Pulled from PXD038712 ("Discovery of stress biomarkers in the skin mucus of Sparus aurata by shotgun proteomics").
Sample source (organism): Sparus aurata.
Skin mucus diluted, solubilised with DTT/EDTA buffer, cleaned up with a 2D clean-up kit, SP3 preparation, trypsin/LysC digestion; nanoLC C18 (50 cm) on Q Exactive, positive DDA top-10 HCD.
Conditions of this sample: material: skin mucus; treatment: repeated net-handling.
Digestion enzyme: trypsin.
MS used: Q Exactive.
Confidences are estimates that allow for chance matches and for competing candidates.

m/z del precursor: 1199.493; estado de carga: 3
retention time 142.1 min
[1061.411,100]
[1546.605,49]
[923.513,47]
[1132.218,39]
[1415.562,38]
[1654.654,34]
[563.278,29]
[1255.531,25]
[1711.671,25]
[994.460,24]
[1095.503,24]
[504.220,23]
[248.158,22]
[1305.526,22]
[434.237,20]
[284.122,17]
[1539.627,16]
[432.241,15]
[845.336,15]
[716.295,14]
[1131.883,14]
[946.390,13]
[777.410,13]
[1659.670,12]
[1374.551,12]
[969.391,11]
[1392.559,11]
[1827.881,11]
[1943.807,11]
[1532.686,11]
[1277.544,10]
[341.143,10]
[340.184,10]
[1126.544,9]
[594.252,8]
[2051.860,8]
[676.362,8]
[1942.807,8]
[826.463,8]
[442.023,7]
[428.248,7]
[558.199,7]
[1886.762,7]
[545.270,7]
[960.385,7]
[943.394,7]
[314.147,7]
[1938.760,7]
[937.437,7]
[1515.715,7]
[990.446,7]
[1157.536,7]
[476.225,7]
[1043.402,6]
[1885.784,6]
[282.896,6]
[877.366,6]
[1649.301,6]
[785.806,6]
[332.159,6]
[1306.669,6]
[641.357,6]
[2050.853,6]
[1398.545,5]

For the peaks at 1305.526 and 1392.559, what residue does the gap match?
It works out to 87.033, which fits serine (S) (residue mass 87.032).

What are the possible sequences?
MRSEPDETDPFSFDGPEIMC(cam)C(cam)TGC(cam)TIEWTK
Confidence in the match: 0.99

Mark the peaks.
1061.41 [b9], 1546.61 [y12], 1415.56 [y11], 1654.65 [b14], 563.28 [y4], 1255.53 [y10], 1711.67 [b15], 994.46 [y8], 1095.50 [y9], 504.22 [b4], 248.16 [y2], 1305.53 [b11], 434.24 [y3], 284.12 [int GPE], 1539.63 [b13], 845.34 [b7], 716.30 [b6], 946.39 [b8], 777.41 [y6], 1659.67 [y13], 1374.55 [b12-H2O], 969.39 [b17^2+], 1392.56 [b12], 1943.81 [y16 iso1], 1277.54 [a11], 340.18 [int PEI], 594.25 [int PFSFD], 2051.86 [b18 iso1], 676.36 [y5], 1942.81 [y16], 558.20 [int PDETD], 545.27 [y4-H2O], 960.39 [b17-H2O^2+], 943.39 [y15^2+], 314.15 [int PFS-H2O], 937.44 [y7], 476.23 [a4], 1043.40 [b9-H2O], 1885.78 [y15], 332.16 [int PFS], 2050.85 [b18], 1398.55 [y11-NH3]

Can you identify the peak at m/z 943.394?
The ion y15^2+ accounts for m/z 943.394: the last 15 residues (PEIMCCTGCTIEWTK), charge 2+.

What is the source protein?
Nucleosome assembly protein 1-like 1 (NAP1L1, A0A671YLG1), residues 224 to 253.

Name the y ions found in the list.
y2, y3, y4, y5, y6, y7, y8, y9, y10, y11, y12, y13, y15 and y16.

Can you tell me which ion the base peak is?
The ion b9 accounts for m/z 1061.411: the first 9 residues (MRSEPDETD), charge 1+.